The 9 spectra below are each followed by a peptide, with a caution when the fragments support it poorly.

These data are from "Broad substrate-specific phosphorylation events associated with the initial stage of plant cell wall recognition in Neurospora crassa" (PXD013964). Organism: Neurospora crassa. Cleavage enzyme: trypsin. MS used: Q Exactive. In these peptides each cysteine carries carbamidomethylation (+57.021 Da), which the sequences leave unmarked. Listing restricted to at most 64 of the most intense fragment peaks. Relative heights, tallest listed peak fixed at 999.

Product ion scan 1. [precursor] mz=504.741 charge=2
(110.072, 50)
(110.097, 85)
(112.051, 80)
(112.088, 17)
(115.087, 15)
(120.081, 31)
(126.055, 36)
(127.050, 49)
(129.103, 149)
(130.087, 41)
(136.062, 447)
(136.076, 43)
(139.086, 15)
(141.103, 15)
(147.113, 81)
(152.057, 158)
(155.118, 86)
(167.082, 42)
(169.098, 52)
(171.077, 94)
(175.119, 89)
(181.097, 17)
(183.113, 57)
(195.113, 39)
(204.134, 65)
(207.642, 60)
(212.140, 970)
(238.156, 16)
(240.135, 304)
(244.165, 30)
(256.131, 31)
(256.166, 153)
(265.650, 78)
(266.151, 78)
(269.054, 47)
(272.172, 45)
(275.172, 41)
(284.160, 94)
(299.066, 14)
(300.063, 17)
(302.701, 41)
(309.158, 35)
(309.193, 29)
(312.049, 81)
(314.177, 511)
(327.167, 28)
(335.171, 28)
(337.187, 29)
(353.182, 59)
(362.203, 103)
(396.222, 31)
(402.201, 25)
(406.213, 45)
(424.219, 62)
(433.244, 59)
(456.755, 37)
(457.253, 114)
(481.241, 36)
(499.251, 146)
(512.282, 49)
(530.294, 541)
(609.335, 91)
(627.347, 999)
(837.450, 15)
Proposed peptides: {"TS[+79.9663]LPPASAGK": "likely, 80%", "T[+79.9663]SLPPASAGK": "long shot, 20%"}
Localization is not certain.
Matched peaks (top candidate):
(110.072, 50) (?)
(110.097, 85) (?)
(112.051, 80) (?)
(112.088, 17) (?)
(115.087, 15) (?)
(120.081, 31) (?)
(126.055, 36) (?)
(127.050, 49) (?)
(129.103, 149) (y1-H2O)
(130.087, 41) (y1-NH3)
(136.062, 447) (?)
(136.076, 43) (?)
(139.086, 15) (?)
(141.103, 15) (internal-PA-CO)
(147.113, 81) (y1)
(152.057, 158) (?)
(155.118, 86) (?)
(167.082, 42) (?)
(169.098, 52) (internal-PA)
(171.077, 94) (b2-H3PO4)
(175.119, 89) (?)
(181.097, 17) (?)
(183.113, 57) (?)
(195.113, 39) (internal-PP)
(204.134, 65) (y2)
(207.642, 60) (?)
(212.140, 970) (?)
(238.156, 16) (?)
(240.135, 304) (?)
(244.165, 30) (?)
(256.131, 31) (internal-PAS)
(256.166, 153) (?)
(265.650, 78) (y6++)
(266.151, 78) (internal-PPA)
(269.054, 47) (b2)
(272.172, 45) (?)
(275.172, 41) (y3)
(284.160, 94) (b3-H3PO4)
(299.066, 14) (?)
(300.063, 17) (?)
(302.701, 41) (?)
(309.158, 35) (?)
(309.193, 29) (?)
(312.049, 81) (?)
(314.177, 511) (y7++)
(327.167, 28) (internal-PASA)
(335.171, 28) (?)
(337.187, 29) (?)
(353.182, 59) (internal-PPAS)
(362.203, 103) (y4)
(396.222, 31) (?)
(402.201, 25) (?)
(406.213, 45) (?)
(424.219, 62) (internal-PPASA)
(433.244, 59) (y5)
(456.755, 37) (?)
(457.253, 114) (?)
(481.241, 36) (internal-PPASAG)
(499.251, 146) (?)
(512.282, 49) (y6-H2O)
(530.294, 541) (y6)
(609.335, 91) (y7-H2O)
(627.347, 999) (y7)
(837.450, 15) (?)

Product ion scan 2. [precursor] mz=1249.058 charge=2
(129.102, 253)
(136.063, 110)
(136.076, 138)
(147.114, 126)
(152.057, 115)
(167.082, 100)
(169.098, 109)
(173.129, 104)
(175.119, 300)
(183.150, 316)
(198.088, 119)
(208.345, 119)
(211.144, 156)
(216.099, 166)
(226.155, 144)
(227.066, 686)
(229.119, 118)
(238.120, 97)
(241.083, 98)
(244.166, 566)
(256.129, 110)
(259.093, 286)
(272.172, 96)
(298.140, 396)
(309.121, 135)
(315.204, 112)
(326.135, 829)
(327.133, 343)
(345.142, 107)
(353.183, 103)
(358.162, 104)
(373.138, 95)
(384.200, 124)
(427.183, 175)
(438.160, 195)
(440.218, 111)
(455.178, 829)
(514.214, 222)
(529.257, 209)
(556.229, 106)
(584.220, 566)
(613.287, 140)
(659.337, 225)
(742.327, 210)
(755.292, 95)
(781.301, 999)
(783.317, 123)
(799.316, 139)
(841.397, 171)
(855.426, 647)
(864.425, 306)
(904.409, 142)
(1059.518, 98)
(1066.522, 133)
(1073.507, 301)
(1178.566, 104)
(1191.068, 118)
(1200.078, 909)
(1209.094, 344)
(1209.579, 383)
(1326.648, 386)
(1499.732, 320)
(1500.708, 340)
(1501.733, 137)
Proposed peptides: {"TVNPYDGSRT[+79.9663]PYGGATAYGGIGSR": "toss-up, 55%"}
Matched peaks:
(129.102, 253) (?)
(136.063, 110) (?)
(136.076, 138) (imm Y)
(147.114, 126) (?)
(152.057, 115) (?)
(167.082, 100) (?)
(169.098, 109) (?)
(173.129, 104) (a2)
(175.119, 300) (y1)
(183.150, 316) (?)
(198.088, 119) (?)
(208.345, 119) (?)
(211.144, 156) (?)
(216.099, 166) (?)
(226.155, 144) (?)
(227.066, 686) (?)
(229.119, 118) (?)
(238.120, 97) (?)
(241.083, 98) (?)
(244.166, 566) (?)
(256.129, 110) (?)
(259.093, 286) (?)
(272.172, 96) (?)
(298.140, 396) (b3-NH3)
(309.121, 135) (?)
(315.204, 112) (?)
(326.135, 829) (?)
(327.133, 343) (?)
(345.142, 107) (?)
(353.183, 103) (?)
(358.162, 104) (?)
(373.138, 95) (?)
(384.200, 124) (?)
(427.183, 175) (?)
(438.160, 195) (?)
(440.218, 111) (?)
(455.178, 829) (?)
(514.214, 222) (?)
(529.257, 209) (?)
(556.229, 106) (?)
(584.220, 566) (?)
(613.287, 140) (?)
(659.337, 225) (?)
(742.327, 210) (?)
(755.292, 95) (?)
(781.301, 999) (?)
(783.317, 123) (?)
(799.316, 139) (?)
(841.397, 171) (?)
(855.426, 647) (y18-H3PO4++)
(864.425, 306) (y9-NH3)
(904.409, 142) (y18++)
(1059.518, 98) (?)
(1066.522, 133) (y12)
(1073.507, 301) (b10-H3PO4)
(1178.566, 104) (?)
(1191.068, 118) (?)
(1200.078, 909) (prec-H3PO4++)
(1209.094, 344) (?)
(1209.579, 383) (?)
(1326.648, 386) (y14)
(1499.732, 320) (?)
(1500.708, 340) (?)
(1501.733, 137) (?)

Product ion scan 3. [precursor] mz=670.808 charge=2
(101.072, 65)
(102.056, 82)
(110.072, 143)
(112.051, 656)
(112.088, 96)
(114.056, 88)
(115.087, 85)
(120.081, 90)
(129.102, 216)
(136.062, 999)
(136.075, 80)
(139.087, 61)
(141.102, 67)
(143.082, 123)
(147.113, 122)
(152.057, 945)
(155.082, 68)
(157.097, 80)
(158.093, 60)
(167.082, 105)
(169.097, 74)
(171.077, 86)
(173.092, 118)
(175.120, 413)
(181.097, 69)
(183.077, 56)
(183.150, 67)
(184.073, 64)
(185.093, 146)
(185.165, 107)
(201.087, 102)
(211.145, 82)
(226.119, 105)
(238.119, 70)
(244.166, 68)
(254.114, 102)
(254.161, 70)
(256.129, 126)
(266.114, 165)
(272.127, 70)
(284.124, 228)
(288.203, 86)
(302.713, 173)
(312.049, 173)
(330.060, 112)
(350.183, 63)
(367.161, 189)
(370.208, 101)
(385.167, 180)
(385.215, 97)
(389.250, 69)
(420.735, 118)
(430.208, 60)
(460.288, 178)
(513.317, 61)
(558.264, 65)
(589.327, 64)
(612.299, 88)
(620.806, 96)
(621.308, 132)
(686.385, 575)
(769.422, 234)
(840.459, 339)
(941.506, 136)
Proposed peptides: {"[+42.0106]-ASTTAT[+79.9663]PEATLR": "near certain, 99%"}
Matched peaks:
(101.072, 65) (?)
(102.056, 82) (imm E)
(110.072, 143) (?)
(112.051, 656) (?)
(112.088, 96) (imm R-NH3)
(114.056, 88) (b1)
(115.087, 85) (?)
(120.081, 90) (?)
(129.102, 216) (?)
(136.062, 999) (?)
(136.075, 80) (?)
(139.087, 61) (?)
(141.102, 67) (?)
(143.082, 123) (?)
(147.113, 122) (?)
(152.057, 945) (?)
(155.082, 68) (?)
(157.097, 80) (?)
(158.093, 60) (y1-NH3)
(167.082, 105) (?)
(169.097, 74) (?)
(171.077, 86) (?)
(173.092, 118) (a2)
(175.120, 413) (y1)
(181.097, 69) (?)
(183.077, 56) (b2-H2O)
(183.150, 67) (?)
(184.073, 64) (?)
(185.093, 146) (?)
(185.165, 107) (?)
(201.087, 102) (b2)
(211.145, 82) (?)
(226.119, 105) (?)
(238.119, 70) (?)
(244.166, 68) (?)
(254.114, 102) (?)
(254.161, 70) (?)
(256.129, 126) (?)
(266.114, 165) (?)
(272.127, 70) (?)
(284.124, 228) (b3-H2O)
(288.203, 86) (y2)
(302.713, 173) (?)
(312.049, 173) (?)
(330.060, 112) (?)
(350.183, 63) (?)
(367.161, 189) (?)
(370.208, 101) (?)
(385.167, 180) (b4-H2O)
(385.215, 97) (y7-H3PO4++)
(389.250, 69) (y3)
(420.735, 118) (y8-H3PO4++)
(430.208, 60) (?)
(460.288, 178) (y4)
(513.317, 61) (?)
(558.264, 65) (?)
(589.327, 64) (y5)
(612.299, 88) (?)
(620.806, 96) (?)
(621.308, 132) (?)
(686.385, 575) (y6)
(769.422, 234) (y7-H3PO4)
(840.459, 339) (y8-H3PO4)
(941.506, 136) (y9-H3PO4)

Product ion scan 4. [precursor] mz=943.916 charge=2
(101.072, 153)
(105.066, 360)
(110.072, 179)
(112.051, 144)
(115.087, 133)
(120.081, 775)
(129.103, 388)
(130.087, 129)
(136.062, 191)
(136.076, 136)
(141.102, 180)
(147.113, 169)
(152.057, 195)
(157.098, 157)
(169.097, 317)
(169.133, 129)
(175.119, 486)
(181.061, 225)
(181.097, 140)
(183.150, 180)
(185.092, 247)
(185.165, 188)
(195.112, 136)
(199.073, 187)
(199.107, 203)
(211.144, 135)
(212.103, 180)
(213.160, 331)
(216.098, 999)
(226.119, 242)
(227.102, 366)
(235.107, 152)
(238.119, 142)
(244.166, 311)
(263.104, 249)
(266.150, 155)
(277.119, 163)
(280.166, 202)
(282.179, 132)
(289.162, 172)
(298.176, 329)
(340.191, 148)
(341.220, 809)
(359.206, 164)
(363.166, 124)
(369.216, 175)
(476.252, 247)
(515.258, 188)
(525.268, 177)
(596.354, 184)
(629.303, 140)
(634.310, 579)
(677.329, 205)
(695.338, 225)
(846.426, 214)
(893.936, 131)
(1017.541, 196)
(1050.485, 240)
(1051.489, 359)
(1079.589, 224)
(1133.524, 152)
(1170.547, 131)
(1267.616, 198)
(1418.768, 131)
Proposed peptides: {"SQFDFEPQGLEST[+79.9663]PPK": "toss-up, 45%", "SQFDFEPQGLES[+79.9663]TPPK": "toss-up, 40%"}
Localization is not certain.
Matched peaks (top candidate):
(101.072, 153) (imm Q)
(105.066, 360) (?)
(110.072, 179) (?)
(112.051, 144) (?)
(115.087, 133) (?)
(120.081, 775) (imm F)
(129.103, 388) (y1-H2O)
(130.087, 129) (y1-NH3)
(136.062, 191) (?)
(136.076, 136) (?)
(141.102, 180) (?)
(147.113, 169) (y1)
(152.057, 195) (?)
(157.098, 157) (?)
(169.097, 317) (?)
(169.133, 129) (?)
(175.119, 486) (?)
(181.061, 225) (?)
(181.097, 140) (?)
(183.150, 180) (?)
(185.092, 247) (?)
(185.165, 188) (?)
(195.112, 136) (?)
(199.073, 187) (b2-NH3)
(199.107, 203) (?)
(211.144, 135) (?)
(212.103, 180) (?)
(213.160, 331) (?)
(216.098, 999) (b2)
(226.119, 242) (?)
(227.102, 366) (?)
(235.107, 152) (?)
(238.119, 142) (?)
(244.166, 311) (y2)
(263.104, 249) (?)
(266.150, 155) (?)
(277.119, 163) (?)
(280.166, 202) (?)
(282.179, 132) (?)
(289.162, 172) (?)
(298.176, 329) (?)
(340.191, 148) (?)
(341.220, 809) (y3)
(359.206, 164) (?)
(363.166, 124) (b3)
(369.216, 175) (?)
(476.252, 247) (?)
(515.258, 188) (?)
(525.268, 177) (internal-PQGLE)
(596.354, 184) (?)
(629.303, 140) (?)
(634.310, 579) (?)
(677.329, 205) (?)
(695.338, 225) (?)
(846.426, 214) (?)
(893.936, 131) (?)
(1017.541, 196) (?)
(1050.485, 240) (?)
(1051.489, 359) (?)
(1079.589, 224) (?)
(1133.524, 152) (y10)
(1170.547, 131) (?)
(1267.616, 198) (?)
(1418.768, 131) (?)

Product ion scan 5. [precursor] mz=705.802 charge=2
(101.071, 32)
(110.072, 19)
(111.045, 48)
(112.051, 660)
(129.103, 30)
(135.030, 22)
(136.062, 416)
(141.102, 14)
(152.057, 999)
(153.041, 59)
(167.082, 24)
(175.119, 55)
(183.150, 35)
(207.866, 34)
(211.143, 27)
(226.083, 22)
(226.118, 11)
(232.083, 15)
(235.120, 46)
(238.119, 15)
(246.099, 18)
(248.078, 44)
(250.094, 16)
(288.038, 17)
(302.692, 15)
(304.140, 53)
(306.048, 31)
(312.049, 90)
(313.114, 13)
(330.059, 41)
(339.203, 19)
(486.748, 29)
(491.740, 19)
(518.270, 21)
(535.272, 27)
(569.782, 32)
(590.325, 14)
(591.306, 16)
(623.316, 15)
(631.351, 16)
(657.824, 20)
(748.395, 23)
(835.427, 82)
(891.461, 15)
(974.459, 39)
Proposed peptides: {"SSS[+79.9663]PHSSASVASAR": "likely, 75%", "S[+79.9663]SSPHSSASVASAR": "long shot, 10%"}
Localization is not certain.
Matched peaks (top candidate):
(101.071, 32) (?)
(110.072, 19) (imm H)
(111.045, 48) (?)
(112.051, 660) (?)
(129.103, 30) (?)
(135.030, 22) (?)
(136.062, 416) (?)
(141.102, 14) (?)
(152.057, 999) (?)
(153.041, 59) (?)
(167.082, 24) (?)
(175.119, 55) (y1)
(183.150, 35) (?)
(207.866, 34) (?)
(211.143, 27) (?)
(226.083, 22) (?)
(226.118, 11) (?)
(232.083, 15) (?)
(235.120, 46) (?)
(238.119, 15) (?)
(246.099, 18) (?)
(248.078, 44) (?)
(250.094, 16) (?)
(288.038, 17) (?)
(302.692, 15) (?)
(304.140, 53) (?)
(306.048, 31) (?)
(312.049, 90) (?)
(313.114, 13) (?)
(330.059, 41) (?)
(339.203, 19) (?)
(486.748, 29) (y10++)
(491.740, 19) (?)
(518.270, 21) (?)
(535.272, 27) (y11++)
(569.782, 32) (y12-H3PO4++)
(590.325, 14) (y6)
(591.306, 16) (?)
(623.316, 15) (?)
(631.351, 16) (?)
(657.824, 20) (?)
(748.395, 23) (y8)
(835.427, 82) (y9)
(891.461, 15) (?)
(974.459, 39) (?)

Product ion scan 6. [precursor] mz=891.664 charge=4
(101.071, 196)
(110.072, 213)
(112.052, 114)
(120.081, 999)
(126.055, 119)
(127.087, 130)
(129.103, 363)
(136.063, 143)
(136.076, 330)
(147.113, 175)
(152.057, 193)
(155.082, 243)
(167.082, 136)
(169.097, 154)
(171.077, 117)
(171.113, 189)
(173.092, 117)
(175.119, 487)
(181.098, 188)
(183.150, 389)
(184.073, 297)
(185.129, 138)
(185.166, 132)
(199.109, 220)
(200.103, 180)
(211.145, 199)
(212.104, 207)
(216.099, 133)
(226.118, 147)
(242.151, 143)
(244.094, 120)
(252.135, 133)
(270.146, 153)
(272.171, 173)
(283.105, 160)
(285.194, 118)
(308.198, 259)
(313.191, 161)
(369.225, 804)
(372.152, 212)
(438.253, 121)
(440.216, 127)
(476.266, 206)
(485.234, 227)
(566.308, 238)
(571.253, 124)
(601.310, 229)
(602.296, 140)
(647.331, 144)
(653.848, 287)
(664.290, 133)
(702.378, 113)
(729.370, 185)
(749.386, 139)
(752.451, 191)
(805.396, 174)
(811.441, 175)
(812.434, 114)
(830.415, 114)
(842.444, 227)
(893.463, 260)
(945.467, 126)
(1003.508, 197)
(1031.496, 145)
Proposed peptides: {"GDAGALPPLPGAGS[+79.9663]QSAGPGVSALAAALSNTYGAS[+79.9663]PPR": "toss-up, 40%", "GDAGALPPLPGAGSQS[+79.9663]AGPGVSALAAALSNTYGAS[+79.9663]PPR": "long shot, 25%", "GDAGALPPLPGAGSQSAGPGVS[+79.9663]ALAAALSNTYGAS[+79.9663]PPR": "long shot, 20%"}
Localization is not certain.
Matched peaks (top candidate):
(101.071, 196) (imm Q)
(110.072, 213) (?)
(112.052, 114) (?)
(120.081, 999) (?)
(126.055, 119) (?)
(127.087, 130) (?)
(129.103, 363) (?)
(136.063, 143) (?)
(136.076, 330) (imm Y)
(147.113, 175) (?)
(152.057, 193) (?)
(155.082, 243) (?)
(167.082, 136) (?)
(169.097, 154) (?)
(171.077, 117) (?)
(171.113, 189) (?)
(173.092, 117) (?)
(175.119, 487) (y1)
(181.098, 188) (?)
(183.150, 389) (?)
(184.073, 297) (?)
(185.129, 138) (?)
(185.166, 132) (?)
(199.109, 220) (?)
(200.103, 180) (internal-AGA)
(211.145, 199) (?)
(212.104, 207) (internal-GPG)
(216.099, 133) (a3)
(226.118, 147) (internal-PGA)
(242.151, 143) (internal-GAL)
(244.094, 120) (b3)
(252.135, 133) (?)
(270.146, 153) (?)
(272.171, 173) (y2)
(283.105, 160) (b4-H2O)
(285.194, 118) (?)
(308.198, 259) (internal-LPP)
(313.191, 161) (?)
(369.225, 804) (y3)
(372.152, 212) (b5)
(438.253, 121) (y4-H3PO4)
(440.216, 127) (?)
(476.266, 206) (?)
(485.234, 227) (b6)
(566.308, 238) (y6-H3PO4)
(571.253, 124) (?)
(601.310, 229) (?)
(602.296, 140) (?)
(647.331, 144) (?)
(653.848, 287) (?)
(664.290, 133) (y6)
(702.378, 113) (?)
(729.370, 185) (y7-H3PO4)
(749.386, 139) (?)
(752.451, 191) (?)
(805.396, 174) (?)
(811.441, 175) (?)
(812.434, 114) (?)
(830.415, 114) (y8-H3PO4)
(842.444, 227) (?)
(893.463, 260) (?)
(945.467, 126) (?)
(1003.508, 197) (?)
(1031.496, 145) (y10-H3PO4)

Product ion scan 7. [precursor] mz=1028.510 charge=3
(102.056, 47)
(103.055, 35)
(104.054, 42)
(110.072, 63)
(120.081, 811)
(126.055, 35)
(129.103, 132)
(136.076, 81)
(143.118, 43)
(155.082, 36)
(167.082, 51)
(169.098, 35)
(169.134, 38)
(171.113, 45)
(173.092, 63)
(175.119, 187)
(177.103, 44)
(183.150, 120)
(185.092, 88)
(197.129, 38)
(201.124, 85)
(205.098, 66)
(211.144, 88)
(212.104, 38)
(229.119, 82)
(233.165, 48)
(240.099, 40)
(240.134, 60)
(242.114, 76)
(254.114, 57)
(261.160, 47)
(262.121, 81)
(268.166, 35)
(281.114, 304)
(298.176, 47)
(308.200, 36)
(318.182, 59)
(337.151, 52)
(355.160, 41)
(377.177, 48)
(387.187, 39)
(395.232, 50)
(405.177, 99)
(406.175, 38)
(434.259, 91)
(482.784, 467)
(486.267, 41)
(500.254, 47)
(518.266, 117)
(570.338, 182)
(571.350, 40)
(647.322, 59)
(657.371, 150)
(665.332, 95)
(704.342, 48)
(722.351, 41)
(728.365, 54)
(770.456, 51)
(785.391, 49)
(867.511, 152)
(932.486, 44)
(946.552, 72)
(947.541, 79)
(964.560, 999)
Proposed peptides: {"TAS[+79.9663]YLFGPLMGTLDPSSTSIPPLSPGLQR": "long shot, 35%", "TASYLFGPLMGTLDPSST[+79.9663]SIPPLSPGLQR": "long shot, 15%", "TASYLFGPLMGTLDPSS[+79.9663]TSIPPLSPGLQR": "long shot, 15%", "TASYLFGPLMGTLDPSSTS[+79.9663]IPPLSPGLQR": "long shot, 10%"}
Localization is not certain.
Matched peaks (top candidate):
(102.056, 47) (?)
(103.055, 35) (?)
(104.054, 42) (imm M)
(110.072, 63) (?)
(120.081, 811) (imm F)
(126.055, 35) (?)
(129.103, 132) (?)
(136.076, 81) (imm Y)
(143.118, 43) (internal-GL-CO)
(155.082, 36) (b2-H2O)
(167.082, 51) (internal-PS-H2O)
(169.098, 35) (?)
(169.134, 38) (?)
(171.113, 45) (internal-GL)
(173.092, 63) (b2)
(175.119, 187) (y1)
(177.103, 44) (internal-FG-CO)
(183.150, 120) (internal-PL-CO)
(185.092, 88) (internal-PS)
(197.129, 38) (?)
(201.124, 85) (internal-SI)
(205.098, 66) (internal-FG)
(211.144, 88) (internal-PL)
(212.104, 38) (?)
(229.119, 82) (internal-LD)
(233.165, 48) (internal-LF-CO)
(240.099, 40) (?)
(240.134, 60) (?)
(242.114, 76) (b3-H3PO4)
(254.114, 57) (?)
(261.160, 47) (internal-LF)
(262.121, 81) (?)
(268.166, 35) (internal-GPL)
(281.114, 304) (?)
(298.176, 47) (internal-SIP)
(308.200, 36) (internal-IPP)
(318.182, 59) (internal-LFG)
(337.151, 52) (?)
(355.160, 41) (?)
(377.177, 48) (?)
(387.187, 39) (internal-GTLD)
(395.232, 50) (internal-SIPP)
(405.177, 99) (b4-H3PO4)
(406.175, 38) (?)
(434.259, 91) (y8++)
(482.784, 467) (y9++)
(486.267, 41) (?)
(500.254, 47) (internal-PLMGT)
(518.266, 117) (b5-H3PO4)
(570.338, 182) (y5)
(571.350, 40) (?)
(647.322, 59) (?)
(657.371, 150) (y6)
(665.332, 95) (b6-H3PO4)
(704.342, 48) (?)
(722.351, 41) (b7-H3PO4)
(728.365, 54) (?)
(770.456, 51) (y7)
(785.391, 49) (?)
(867.511, 152) (y8)
(932.486, 44) (b9-H3PO4)
(946.552, 72) (y9-H2O)
(947.541, 79) (y9-NH3)
(964.560, 999) (y9)

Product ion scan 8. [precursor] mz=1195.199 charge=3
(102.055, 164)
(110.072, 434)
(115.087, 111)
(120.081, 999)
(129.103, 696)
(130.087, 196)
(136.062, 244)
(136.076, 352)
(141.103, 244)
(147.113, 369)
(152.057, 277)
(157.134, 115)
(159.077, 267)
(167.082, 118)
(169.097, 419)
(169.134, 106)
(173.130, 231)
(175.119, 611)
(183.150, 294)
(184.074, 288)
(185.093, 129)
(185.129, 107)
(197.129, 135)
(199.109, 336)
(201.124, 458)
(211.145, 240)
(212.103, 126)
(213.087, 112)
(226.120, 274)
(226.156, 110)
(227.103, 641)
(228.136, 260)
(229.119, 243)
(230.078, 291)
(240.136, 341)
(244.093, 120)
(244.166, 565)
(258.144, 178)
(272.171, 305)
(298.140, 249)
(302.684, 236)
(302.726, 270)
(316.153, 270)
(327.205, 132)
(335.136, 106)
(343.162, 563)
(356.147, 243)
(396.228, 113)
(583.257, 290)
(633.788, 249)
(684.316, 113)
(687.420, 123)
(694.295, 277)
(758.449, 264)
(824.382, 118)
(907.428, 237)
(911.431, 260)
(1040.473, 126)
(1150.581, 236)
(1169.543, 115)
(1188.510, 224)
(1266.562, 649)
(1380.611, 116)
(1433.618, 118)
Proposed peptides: {"SADGSFQNHMLSSALNDISDLNPEESLQAST[+79.9663]PK": "likely, 80%", "SADGSFQNHMLSSALNDISDLNPEESLQAS[+79.9663]TPK": "long shot, 10%"}
Localization is not certain.
Matched peaks (top candidate):
(102.055, 164) (imm E)
(110.072, 434) (imm H)
(115.087, 111) (?)
(120.081, 999) (imm F)
(129.103, 696) (y1-H2O)
(130.087, 196) (y1-NH3)
(136.062, 244) (?)
(136.076, 352) (?)
(141.103, 244) (?)
(147.113, 369) (y1)
(152.057, 277) (?)
(157.134, 115) (?)
(159.077, 267) (b2)
(167.082, 118) (?)
(169.097, 419) (?)
(169.134, 106) (?)
(173.130, 231) (?)
(175.119, 611) (?)
(183.150, 294) (?)
(184.074, 288) (?)
(185.093, 129) (?)
(185.129, 107) (?)
(197.129, 135) (?)
(199.109, 336) (?)
(201.124, 458) (?)
(211.145, 240) (?)
(212.103, 126) (?)
(213.087, 112) (?)
(226.120, 274) (?)
(226.156, 110) (y2-H2O)
(227.103, 641) (?)
(228.136, 260) (?)
(229.119, 243) (?)
(230.078, 291) (?)
(240.136, 341) (?)
(244.093, 120) (internal-ADG)
(244.166, 565) (y2)
(258.144, 178) (?)
(272.171, 305) (?)
(298.140, 249) (internal-DIS-H2O)
(302.684, 236) (?)
(302.726, 270) (?)
(316.153, 270) (internal-DIS)
(327.205, 132) (y3-H3PO4)
(335.136, 106) (?)
(343.162, 563) (internal-LND)
(356.147, 243) (internal-PEE)
(396.228, 113) (?)
(583.257, 290) (y5)
(633.788, 249) (y11++)
(684.316, 113) (?)
(687.420, 123) (?)
(694.295, 277) (?)
(758.449, 264) (?)
(824.382, 118) (y7)
(907.428, 237) (?)
(911.431, 260) (y8)
(1040.473, 126) (y9)
(1150.581, 236) (?)
(1169.543, 115) (?)
(1188.510, 224) (b11)
(1266.562, 649) (y11)
(1380.611, 116) (y12)
(1433.618, 118) (b14)

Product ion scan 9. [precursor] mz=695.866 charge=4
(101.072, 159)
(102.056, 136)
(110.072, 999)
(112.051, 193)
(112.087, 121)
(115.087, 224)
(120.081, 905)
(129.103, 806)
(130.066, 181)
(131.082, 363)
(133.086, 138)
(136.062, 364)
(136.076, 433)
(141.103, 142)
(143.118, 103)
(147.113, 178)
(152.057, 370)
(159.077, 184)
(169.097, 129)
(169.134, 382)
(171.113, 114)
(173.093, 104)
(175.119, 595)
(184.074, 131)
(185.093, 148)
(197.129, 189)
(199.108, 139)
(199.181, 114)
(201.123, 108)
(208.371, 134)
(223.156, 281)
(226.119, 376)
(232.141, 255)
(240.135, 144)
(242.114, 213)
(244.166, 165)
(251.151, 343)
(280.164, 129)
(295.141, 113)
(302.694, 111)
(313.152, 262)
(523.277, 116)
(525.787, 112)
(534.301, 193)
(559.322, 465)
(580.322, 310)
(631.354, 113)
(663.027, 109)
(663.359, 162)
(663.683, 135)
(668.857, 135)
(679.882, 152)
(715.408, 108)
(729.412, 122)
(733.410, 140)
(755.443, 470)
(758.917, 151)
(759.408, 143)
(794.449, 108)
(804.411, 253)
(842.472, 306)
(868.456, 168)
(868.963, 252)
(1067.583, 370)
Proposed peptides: {"SAT[+79.9663]LDAASKRPVISHVPQSPVPSSIR": "toss-up, 45%", "SATLDAASKRPVIS[+79.9663]HVPQSPVPSSIR": "long shot, 20%", "SATLDAAS[+79.9663]KRPVISHVPQSPVPSSIR": "long shot, 15%", "S[+79.9663]ATLDAASKRPVISHVPQSPVPSSIR": "long shot, 10%"}
Localization is not certain.
Matched peaks (top candidate):
(101.072, 159) (imm Q)
(102.056, 136) (?)
(110.072, 999) (imm H)
(112.051, 193) (?)
(112.087, 121) (imm R-NH3)
(115.087, 224) (?)
(120.081, 905) (?)
(129.103, 806) (?)
(130.066, 181) (?)
(131.082, 363) (a2)
(133.086, 138) (?)
(136.062, 364) (?)
(136.076, 433) (?)
(141.103, 142) (?)
(143.118, 103) (?)
(147.113, 178) (?)
(152.057, 370) (?)
(159.077, 184) (b2)
(169.097, 129) (?)
(169.134, 382) (?)
(171.113, 114) (?)
(173.093, 104) (?)
(175.119, 595) (y1)
(184.074, 131) (?)
(185.093, 148) (?)
(197.129, 189) (?)
(199.108, 139) (?)
(199.181, 114) (?)
(201.123, 108) (?)
(208.371, 134) (?)
(223.156, 281) (?)
(226.119, 376) (?)
(232.141, 255) (?)
(240.135, 144) (?)
(242.114, 213) (b3-H3PO4)
(244.166, 165) (?)
(251.151, 343) (?)
(280.164, 129) (y5++)
(295.141, 113) (internal-PQS-H2O)
(302.694, 111) (?)
(313.152, 262) (internal-PQS)
(523.277, 116) (?)
(525.787, 112) (y10-NH3++)
(534.301, 193) (y10++)
(559.322, 465) (y5)
(580.322, 310) (?)
(631.354, 113) (?)
(663.027, 109) (?)
(663.359, 162) (?)
(663.683, 135) (?)
(668.857, 135) (?)
(679.882, 152) (?)
(715.408, 108) (?)
(729.412, 122) (?)
(733.410, 140) (?)
(755.443, 470) (y7)
(758.917, 151) (b15-H3PO4++)
(759.408, 143) (?)
(794.449, 108) (?)
(804.411, 253) (?)
(842.472, 306) (y8)
(868.456, 168) (?)
(868.963, 252) (?)
(1067.583, 370) (y10)